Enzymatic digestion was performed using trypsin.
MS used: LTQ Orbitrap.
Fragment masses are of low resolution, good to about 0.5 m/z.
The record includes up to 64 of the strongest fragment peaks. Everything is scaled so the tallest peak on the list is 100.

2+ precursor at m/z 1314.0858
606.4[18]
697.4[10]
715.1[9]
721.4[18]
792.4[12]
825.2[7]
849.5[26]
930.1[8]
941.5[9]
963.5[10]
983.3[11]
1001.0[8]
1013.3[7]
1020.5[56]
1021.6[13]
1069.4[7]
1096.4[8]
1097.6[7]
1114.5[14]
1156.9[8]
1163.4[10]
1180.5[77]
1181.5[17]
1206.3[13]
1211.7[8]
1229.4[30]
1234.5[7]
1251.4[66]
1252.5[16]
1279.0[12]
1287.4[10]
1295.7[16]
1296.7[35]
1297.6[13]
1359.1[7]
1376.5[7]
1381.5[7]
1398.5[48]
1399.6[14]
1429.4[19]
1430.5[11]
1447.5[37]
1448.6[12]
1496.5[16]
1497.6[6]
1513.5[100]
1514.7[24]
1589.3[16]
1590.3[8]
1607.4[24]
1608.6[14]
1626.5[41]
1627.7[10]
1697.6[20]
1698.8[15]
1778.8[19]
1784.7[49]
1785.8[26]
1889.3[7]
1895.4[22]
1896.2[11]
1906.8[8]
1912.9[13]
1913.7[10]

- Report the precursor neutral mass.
  Computed: 2626.157 Da. Method: (m/z − 1.00728) × 2.

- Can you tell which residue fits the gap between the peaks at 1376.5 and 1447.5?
  Difference 71.0, in line with alanine (A) (residue mass 71.0).

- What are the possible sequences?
  TDVGSAALQSALDFAC(cam)GNGADC(cam)SAIR
Posterior probability: 0.99
Not ruled out: -

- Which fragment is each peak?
  606.4 y5, 721.4 y6, 792.4 y7, 963.5 y9, 1020.5 y10, 1180.5 y11, 1251.4 y12, 1398.5 y13, 1513.5 y14, 1626.5 y15, 1697.6 y16, 1784.7 y17, 1912.9 y18, 1013.3 y19²⁺, 1156.9 y23²⁺, 1206.3 y24²⁺, 715.1 b8, 1114.5 b12, 1229.4 b13, 1376.5 b14, 1447.5 b15, 1778.8 b18, 1906.8 b20, 1163.4 y11-NH3, 1234.5 y12-NH3, 1381.5 y13-NH3, 1496.5 y14-NH3, 697.4 b8-H2O, 825.2 b9-H2O, 983.3 b11-H2O, 1096.4 b12-H2O, 1211.7 b13-H2O, 849.5 y8 or y16²⁺, 1021.6 y10 13C, 1181.5 y11 13C, 1252.5 y12 13C, 1399.6 y13 13C, 1448.6 b15 13C, 1497.6 y14-NH3 13C, 1627.7 y15 13C, 1698.8 y16 13C, 1785.8 y17 13C

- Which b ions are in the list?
  b8, b12, b13, b14, b15, b18 and b20.

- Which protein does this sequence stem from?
  X8 domain-containing protein (OsJ_24592, B9FXP9), residues 414 to 439 (other genes whose proteins hold it: 1).

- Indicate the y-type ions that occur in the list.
  y5, y6, y7, y9, y10, y11, y12, y13, y14, y15, y16, y17, y18, y19, y23 and y24.

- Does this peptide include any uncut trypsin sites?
  No, none.